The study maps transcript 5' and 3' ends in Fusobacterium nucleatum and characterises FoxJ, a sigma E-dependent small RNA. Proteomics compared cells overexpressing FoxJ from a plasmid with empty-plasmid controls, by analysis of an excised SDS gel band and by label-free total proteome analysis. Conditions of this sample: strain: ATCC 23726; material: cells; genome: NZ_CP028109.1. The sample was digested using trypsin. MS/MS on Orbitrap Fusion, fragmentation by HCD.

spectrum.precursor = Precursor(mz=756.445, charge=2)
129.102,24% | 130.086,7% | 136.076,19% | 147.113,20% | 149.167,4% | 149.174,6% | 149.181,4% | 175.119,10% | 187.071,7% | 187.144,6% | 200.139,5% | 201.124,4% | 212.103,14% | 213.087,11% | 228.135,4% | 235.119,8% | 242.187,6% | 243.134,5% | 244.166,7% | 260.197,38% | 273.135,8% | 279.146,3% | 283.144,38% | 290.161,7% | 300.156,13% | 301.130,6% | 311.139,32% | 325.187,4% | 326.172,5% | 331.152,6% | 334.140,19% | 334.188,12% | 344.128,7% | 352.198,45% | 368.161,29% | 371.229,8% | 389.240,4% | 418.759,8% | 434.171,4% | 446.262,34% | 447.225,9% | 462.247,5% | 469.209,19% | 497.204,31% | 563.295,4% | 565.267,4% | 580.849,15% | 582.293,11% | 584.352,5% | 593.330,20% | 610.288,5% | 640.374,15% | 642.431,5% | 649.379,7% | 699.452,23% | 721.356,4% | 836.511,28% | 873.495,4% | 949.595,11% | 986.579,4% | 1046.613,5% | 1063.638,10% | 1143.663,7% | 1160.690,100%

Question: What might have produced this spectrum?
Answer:
- TLHPNIHGGILALR (confidence 99%)

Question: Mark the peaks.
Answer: 175.12 y1+, 642.43 y6+, 699.45 y7+, 836.51 y8+, 418.76 y8++, 949.60 y9+, 1063.64 y10+, 1160.69 y11+, 580.85 y11++, 649.38 y12++, 352.20 b3+, 563.30 b5+, 1046.61 y10-NH3+, 1143.66 y11-NH3+, 334.19 b3-H2O+, 187.14 a2+, 228.14 int GGI, 325.19 int PNI, 462.25 int LHPN

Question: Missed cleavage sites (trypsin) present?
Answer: Zero.

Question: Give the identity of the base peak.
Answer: The peak at m/z 1160.690 comes from y11+, that is, the last 11 residues (PNIHGGILALR), charge 1+.

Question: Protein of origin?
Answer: Bifunctional purine biosynthesis protein PurH (purH, Q8REV6), residues 65 to 78.

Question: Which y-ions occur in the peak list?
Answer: y1, y6, y7, y8, y9, y10, y11 and y12.